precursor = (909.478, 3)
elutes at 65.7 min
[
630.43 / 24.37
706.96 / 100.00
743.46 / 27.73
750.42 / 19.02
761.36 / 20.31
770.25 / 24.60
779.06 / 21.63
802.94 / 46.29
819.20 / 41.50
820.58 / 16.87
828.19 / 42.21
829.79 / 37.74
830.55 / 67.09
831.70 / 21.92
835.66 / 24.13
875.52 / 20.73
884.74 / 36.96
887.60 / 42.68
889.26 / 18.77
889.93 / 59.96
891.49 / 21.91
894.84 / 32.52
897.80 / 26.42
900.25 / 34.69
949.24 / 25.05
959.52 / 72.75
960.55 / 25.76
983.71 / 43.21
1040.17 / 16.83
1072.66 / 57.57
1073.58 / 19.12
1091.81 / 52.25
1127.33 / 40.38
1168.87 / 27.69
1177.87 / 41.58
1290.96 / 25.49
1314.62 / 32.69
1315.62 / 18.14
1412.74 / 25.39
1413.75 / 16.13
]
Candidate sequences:
#1 ATAETASEKPALGSPDGAIESLDAALLK, probability 99%
PTMs: none; Cleavages seen: 13 of 27; Protein: Uncharacterized protein (BAE27_09410, A0A1E7YLZ7); Location: 34-61; Species: Acidithiobacillus caldus; Observed mass: 2725.412 Da; Order not shown by the fragments: A1-T5, S7-E8, K9-A11, P15-A18, D23-L27
Fragment annotation: 630.43 y6+ | 743.46 y7+ | 830.55 y8+ | 959.52 y9+ | 1072.66 y10+ | 1412.74 y14+ | 706.96 y14++ | 750.42 y15++ | 779.06 y16++ | 835.66 y17++ | 983.71 y20++ | 1091.81 y22++ | 1127.33 y23++ | 761.36 b8+ | 1314.62 b14+ | 828.19 b18++ | 884.74 b19++ | 949.24 b20++ | 1290.96 b27++ | 875.52 b19-H2O++ | 1040.17 b22-H2O++ | 1177.87 y24++ or b25++ | 831.70 y8+ 13C | 960.55 y9+ 13C | 1073.58 y10+ 13C | 1413.75 y14+ 13C

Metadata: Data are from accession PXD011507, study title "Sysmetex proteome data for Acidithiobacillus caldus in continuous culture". Organism(s): Acidithiobacillus caldus. Sample details: strain: DSM 8584; genome: GCF_000175575.2; setting: axenic continuous culture, 38 °C; medium: Mackintosh basal salt medium with 5 mM potassium tetrathionate, pH 2.0. The protein sample was treated with trypsin for digestion. Mass spectrometer LTQ Orbitrap Elite, fragmentation CID. The fragment scans are low resolution (about ±0.5 m/z).